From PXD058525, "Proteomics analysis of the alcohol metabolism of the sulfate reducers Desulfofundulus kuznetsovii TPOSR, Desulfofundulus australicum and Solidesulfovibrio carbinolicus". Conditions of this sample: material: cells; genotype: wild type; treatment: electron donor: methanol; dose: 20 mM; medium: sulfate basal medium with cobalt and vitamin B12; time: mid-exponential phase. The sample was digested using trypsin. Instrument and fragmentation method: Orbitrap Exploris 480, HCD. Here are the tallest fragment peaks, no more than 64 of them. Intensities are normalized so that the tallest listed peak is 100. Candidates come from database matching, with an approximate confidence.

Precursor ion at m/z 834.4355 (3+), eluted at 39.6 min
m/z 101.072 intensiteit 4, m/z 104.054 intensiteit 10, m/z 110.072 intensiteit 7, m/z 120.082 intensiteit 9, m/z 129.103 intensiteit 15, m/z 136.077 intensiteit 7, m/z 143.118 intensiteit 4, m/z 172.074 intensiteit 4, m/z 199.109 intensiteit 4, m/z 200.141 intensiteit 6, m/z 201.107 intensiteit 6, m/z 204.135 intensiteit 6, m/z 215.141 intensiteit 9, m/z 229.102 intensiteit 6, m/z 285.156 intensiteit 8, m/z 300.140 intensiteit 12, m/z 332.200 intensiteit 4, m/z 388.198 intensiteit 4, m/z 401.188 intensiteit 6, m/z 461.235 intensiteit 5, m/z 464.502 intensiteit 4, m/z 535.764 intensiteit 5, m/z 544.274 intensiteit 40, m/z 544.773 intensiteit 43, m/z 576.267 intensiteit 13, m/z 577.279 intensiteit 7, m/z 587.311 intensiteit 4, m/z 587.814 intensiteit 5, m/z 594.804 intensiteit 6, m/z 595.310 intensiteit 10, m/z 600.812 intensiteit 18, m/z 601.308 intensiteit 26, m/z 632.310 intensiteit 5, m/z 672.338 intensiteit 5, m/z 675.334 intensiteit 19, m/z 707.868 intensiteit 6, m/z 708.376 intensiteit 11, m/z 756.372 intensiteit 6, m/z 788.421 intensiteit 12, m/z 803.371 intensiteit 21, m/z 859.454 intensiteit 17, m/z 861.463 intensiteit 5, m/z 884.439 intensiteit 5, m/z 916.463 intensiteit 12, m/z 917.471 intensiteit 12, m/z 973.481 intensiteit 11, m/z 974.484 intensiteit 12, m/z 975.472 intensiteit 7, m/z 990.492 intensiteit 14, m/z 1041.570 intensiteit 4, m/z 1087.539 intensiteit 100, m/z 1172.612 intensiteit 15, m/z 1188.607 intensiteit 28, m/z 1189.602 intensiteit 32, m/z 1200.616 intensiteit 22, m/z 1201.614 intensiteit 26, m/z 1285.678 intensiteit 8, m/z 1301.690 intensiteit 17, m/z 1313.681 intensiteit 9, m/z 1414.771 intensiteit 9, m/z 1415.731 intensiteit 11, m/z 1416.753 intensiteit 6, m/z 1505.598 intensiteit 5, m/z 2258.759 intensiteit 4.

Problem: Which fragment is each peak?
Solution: immonium Q 101.072 | immonium M 104.054 | y(1)-H2O 129.103 | int(GN) 172.074 | int(TP) 199.109 | int(PM-CO) 201.107 | y(2) 204.135 | int(IT) 215.141 | int(PM) 229.102 | int(IGN) 285.156 | int(PMA) 300.140 | y(3) 332.200 | int(TPMA) 401.188 | y(4) 461.235 | y(10)-NH3²⁺ 535.764 | b(10)²⁺ 544.274 | b(10)²⁺ M+1 544.773 | y(5) 576.267 | y(11)²⁺ 594.804 | b(11)²⁺ 600.812 | b(5) 601.308 | b(6) 672.338 | y(6) 675.334 | b(13)²⁺ 707.868 | y(7) 788.421 | b(7) 803.371 | y(8) 859.454 | b(8) 916.463 | b(8) M+1 917.471 | b(9) 973.481 | b(9) M+1 974.484 | y(9) 990.492 | b(10) 1087.539 | a(11) 1172.612 | y(11) 1188.607 | y(11) M+1 1189.602 | b(11) 1200.616 | b(11) M+1 1201.614 | y(12) 1301.690 | b(12) 1313.681 | y(13) 1414.771

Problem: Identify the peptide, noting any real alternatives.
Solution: LSRDEAMIGNIITPMAIVDEQGK
Match probability: 0.99

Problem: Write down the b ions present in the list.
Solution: b5, b6, b7, b8, b9, b10, b11, b12 and b13.

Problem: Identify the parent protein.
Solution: Chemotaxis protein (C3Y92_16490, A0A4P6HNC6, Solidesulfovibrio carbinolicus), residues 100 to 122.

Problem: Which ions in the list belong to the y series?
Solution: y2, y3, y4, y5, y6, y7, y8, y9, y11, y12 and y13.